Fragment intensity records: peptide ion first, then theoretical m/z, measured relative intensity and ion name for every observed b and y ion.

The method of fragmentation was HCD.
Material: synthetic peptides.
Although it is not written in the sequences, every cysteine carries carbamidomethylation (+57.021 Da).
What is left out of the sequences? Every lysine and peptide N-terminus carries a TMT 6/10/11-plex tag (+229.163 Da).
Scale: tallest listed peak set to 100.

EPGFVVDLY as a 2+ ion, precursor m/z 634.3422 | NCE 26
mz 182.081 intens 8 <y1>
mz 295.165 intens 10 <y2>
mz 359.213 intens 8 <b1>
mz 410.192 intens 2 <y3>
mz 509.261 intens 1 <y4>
mz 513.287 intens 3 <b3>
mz 660.355 intens 55 <b4>
mz 759.424 intens 57 <b5>
mz 858.492 intens 19 <b6>
mz 973.519 intens 100 <b7>
mz 1086.603 intens 8 <b8>

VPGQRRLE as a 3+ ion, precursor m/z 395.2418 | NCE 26
mz 148.060 intens 14 <y1>
mz 329.239 intens 100 <b1>
mz 384.240 intens 5 <b5^2+>
mz 417.246 intens 10 <y3>
mz 428.243 intens 48 <y7^2+>
mz 462.290 intens 8 <b6^2+>
mz 483.313 intens 29 <b3>
mz 611.371 intens 6 <b4>
mz 855.480 intens 4 <y7>

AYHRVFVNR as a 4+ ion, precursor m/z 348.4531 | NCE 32
mz 175.119 intens 60 <y1>
mz 253.148 intens 35 <b4^3+>
mz 286.171 intens 5 <b5^3+>
mz 289.162 intens 67 <y2>
mz 301.168 intens 12 <b3^2+>
mz 301.207 intens 78 <b1>
mz 309.847 intens 13 <y7^3+>
mz 335.194 intens 3 <b6^3+>
mz 379.219 intens 95 <b4^2+>
mz 388.230 intens 38 <y3>
mz 395.738 intens 29 <y6^2+>
mz 428.753 intens 23 <b5^2+>
mz 464.271 intens 100 <b2>
mz 502.287 intens 24 <b6^2+>
mz 535.299 intens 23 <y4>
mz 545.799 intens 10 <y8^2+>
mz 601.330 intens 11 <b3>
mz 634.367 intens 24 <y5>

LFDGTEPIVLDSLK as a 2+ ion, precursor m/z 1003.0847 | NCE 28
mz 343.254 intens 29 <b1>
mz 376.276 intens 29 <y1>
mz 489.360 intens 7 <y2>
mz 490.323 intens 15 <b2>
mz 557.358 intens 2 <y8^2+>
mz 576.392 intens 80 <y3>
mz 605.350 intens 100 <b3>
mz 662.371 intens 6 <b4>
mz 691.419 intens 13 <y4>
mz 763.419 intens 12 <b5>
mz 804.503 intens 15 <y5>
mz 892.461 intens 52 <b6>
mz 903.571 intens 11 <y6>
mz 989.514 intens 2 <b7>
mz 1016.655 intens 2 <y7>
mz 1102.598 intens 9 <b8>
mz 1113.708 intens 40 <y8>
mz 1201.667 intens 8 <b9>
mz 1242.751 intens 7 <y9>
mz 1314.751 intens 4 <b10>
mz 1343.798 intens 3 <y10>
mz 1400.820 intens 37 <y11>
mz 1429.778 intens 23 <b11>
mz 1515.847 intens 5 <y12>
mz 1516.810 intens 4 <b12>
mz 1629.894 intens 2 <b13>
mz 1662.915 intens 5 <y13>

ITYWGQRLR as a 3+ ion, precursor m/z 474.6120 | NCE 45
mz 175.119 intens 85 <y1>
mz 286.685 intens 1 <y4^2+>
mz 288.203 intens 19 <y2>
mz 315.196 intens 3 <y5^2+>
mz 343.254 intens 100 <b1>
mz 408.235 intens 6 <y6^2+>
mz 444.304 intens 99 <y3>
mz 489.766 intens 6 <y7^2+>
mz 540.291 intens 7 <y8^2+>
mz 572.363 intens 2 <y4>
mz 607.365 intens 25 <b3>
mz 629.384 intens 11 <y5>
mz 793.445 intens 3 <b4>
mz 815.464 intens 7 <y6>
mz 850.466 intens 3 <b5>
mz 978.527 intens 5 <y7>
mz 1079.574 intens 2 <y8>

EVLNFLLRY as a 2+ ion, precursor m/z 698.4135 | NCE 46
mz 182.081 intens 1 <y1>
mz 338.182 intens 6 <y2>
mz 359.213 intens 44 <b1>
mz 451.266 intens 4 <y3>
mz 458.281 intens 46 <b2>
mz 564.350 intens 3 <y4>
mz 571.365 intens 45 <b3>
mz 685.408 intens 100 <b4>
mz 711.419 intens 3 <y5>
mz 825.462 intens 3 <y6>
mz 832.477 intens 31 <b5>
mz 938.546 intens 4 <y7>
mz 945.561 intens 5 <b6>
mz 1037.614 intens 8 <y8>

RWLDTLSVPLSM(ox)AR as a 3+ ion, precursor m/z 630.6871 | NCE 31
mz 175.119 intens 5 <y1>
mz 345.684 intens 42 <y6^2+>
mz 400.734 intens 100 <b4^2+>
mz 451.258 intens 13 <b5^2+>
mz 480.223 intens 8 <y4>
mz 507.800 intens 18 <b6^2+>
mz 551.316 intens 63 <b7^2+>
mz 593.308 intens 8 <y5>
mz 600.851 intens 55 <b8^2+>
mz 649.377 intens 3 <b9^2+>
mz 690.360 intens 71 <y6>
mz 705.919 intens 5 <b10^2+>
mz 749.435 intens 3 <b11^2+>
mz 789.429 intens 5 <y7>
mz 800.462 intens 3 <b4>
mz 876.461 intens 11 <y8>
mz 1014.593 intens 3 <b6>
mz 1090.593 intens 16 <y10>
mz 1101.625 intens 13 <b7>
mz 1200.694 intens 11 <b8>